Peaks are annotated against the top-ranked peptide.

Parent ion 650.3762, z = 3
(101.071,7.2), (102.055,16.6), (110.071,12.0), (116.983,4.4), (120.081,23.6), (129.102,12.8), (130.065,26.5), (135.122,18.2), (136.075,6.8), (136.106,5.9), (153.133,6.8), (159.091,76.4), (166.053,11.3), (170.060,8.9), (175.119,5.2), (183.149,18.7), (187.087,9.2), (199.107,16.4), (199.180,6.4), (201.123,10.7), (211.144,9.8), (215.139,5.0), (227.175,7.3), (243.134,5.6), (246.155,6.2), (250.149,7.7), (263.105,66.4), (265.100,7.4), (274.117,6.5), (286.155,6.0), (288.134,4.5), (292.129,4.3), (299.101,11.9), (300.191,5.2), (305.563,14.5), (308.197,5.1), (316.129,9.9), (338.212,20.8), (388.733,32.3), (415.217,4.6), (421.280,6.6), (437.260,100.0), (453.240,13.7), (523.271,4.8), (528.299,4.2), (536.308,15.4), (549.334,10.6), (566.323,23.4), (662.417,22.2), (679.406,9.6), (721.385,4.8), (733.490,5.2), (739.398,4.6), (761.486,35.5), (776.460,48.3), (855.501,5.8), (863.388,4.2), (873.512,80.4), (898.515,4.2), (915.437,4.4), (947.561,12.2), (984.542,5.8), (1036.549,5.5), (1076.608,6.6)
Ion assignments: 153.133 y1 +K(+6) | 338.212 y4 +GGA | 453.240 y5 +D | 566.323 y6 +I | 679.406 y7 +I | 776.460 y8 +P | 388.733 y8 2+ | 873.512 y9 +P | 437.260 y9 2+ | 250.149 b2 +K(+6)D | 549.334 b5 +SVL | 662.417 b6 +L | 761.486 b7 +V | 947.561 b8 +W | 1076.608 b9 +E | 135.122 y1-H2O | 136.106 y1-NH3 | 855.501 y9-H2O | 984.542 y10-H2O | 733.490 a7 | 183.149 int PI-CO | 199.180 int LL-CO | 211.144 int PI | 227.175 int LL | 286.155 int VW | 288.134 int WE-CO | 300.191 int SVL | 308.197 int PPI | 316.129 int WE | 415.217 int DSVL | 421.280 int PPII | 536.308 int PPIID | 102.055 Imm-E | 159.091 Imm-W
Leading candidate: K(+6)DSVLLVWEPPIIDGGAK(+6)
How sure: 99%
Calculated monoisotopic mass: 1948.1072 Da | Backbone bonds with an ion: 12 of 17 | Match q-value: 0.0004 | Precursor neutral mass: 1948.107 Da | Order not shown by the fragments: K1-D2, S3-L5, G15-A17

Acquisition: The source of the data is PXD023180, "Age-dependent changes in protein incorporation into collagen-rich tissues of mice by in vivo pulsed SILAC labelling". Derived from Mus musculus. Experimental condition: treatment: pulsed SILAC heavy lysine diet. The proteins were cleaved with trypsin. Fragmentation technique: HCD.